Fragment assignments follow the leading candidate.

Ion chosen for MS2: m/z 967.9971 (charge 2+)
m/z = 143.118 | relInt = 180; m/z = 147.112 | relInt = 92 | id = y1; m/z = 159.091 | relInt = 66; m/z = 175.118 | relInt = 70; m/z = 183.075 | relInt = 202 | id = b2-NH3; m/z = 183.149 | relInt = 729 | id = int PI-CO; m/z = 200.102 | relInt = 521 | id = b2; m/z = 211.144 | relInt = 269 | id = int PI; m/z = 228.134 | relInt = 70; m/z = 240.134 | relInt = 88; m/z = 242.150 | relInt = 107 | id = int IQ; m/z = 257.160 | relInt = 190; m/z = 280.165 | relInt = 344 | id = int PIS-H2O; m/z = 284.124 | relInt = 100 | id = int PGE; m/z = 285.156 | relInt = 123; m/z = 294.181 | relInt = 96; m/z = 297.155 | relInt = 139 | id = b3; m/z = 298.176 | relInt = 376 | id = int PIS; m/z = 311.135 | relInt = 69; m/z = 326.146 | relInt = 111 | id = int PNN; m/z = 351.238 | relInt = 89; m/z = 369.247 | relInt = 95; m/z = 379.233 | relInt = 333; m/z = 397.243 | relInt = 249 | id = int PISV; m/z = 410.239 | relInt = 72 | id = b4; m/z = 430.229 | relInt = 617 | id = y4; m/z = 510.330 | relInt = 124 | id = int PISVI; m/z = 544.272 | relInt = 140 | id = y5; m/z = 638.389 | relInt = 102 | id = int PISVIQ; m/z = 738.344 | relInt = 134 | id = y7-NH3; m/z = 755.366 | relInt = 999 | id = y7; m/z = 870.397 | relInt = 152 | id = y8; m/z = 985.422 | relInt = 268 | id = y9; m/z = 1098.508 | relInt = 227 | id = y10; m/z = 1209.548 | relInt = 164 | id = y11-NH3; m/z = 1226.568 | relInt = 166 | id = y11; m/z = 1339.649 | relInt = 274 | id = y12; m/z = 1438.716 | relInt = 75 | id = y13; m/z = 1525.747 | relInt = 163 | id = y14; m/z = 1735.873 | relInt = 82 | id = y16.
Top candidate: AQPISVIQIDDPNNPGEK
Conf.: 99%
Theoretical neutral mass: 1933.9745 Da
Mass error: +2.6 ppm
Bond coverage: 13 of 17
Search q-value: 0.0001
Protein's organism: Escherichia coli
Stretches of unproven order: A1-Q2, P12-N13, P15-E17

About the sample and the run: Source organism: Escherichia coli. Digested with trypsin. MS2 spectra: HCD, acquired on Q Exactive.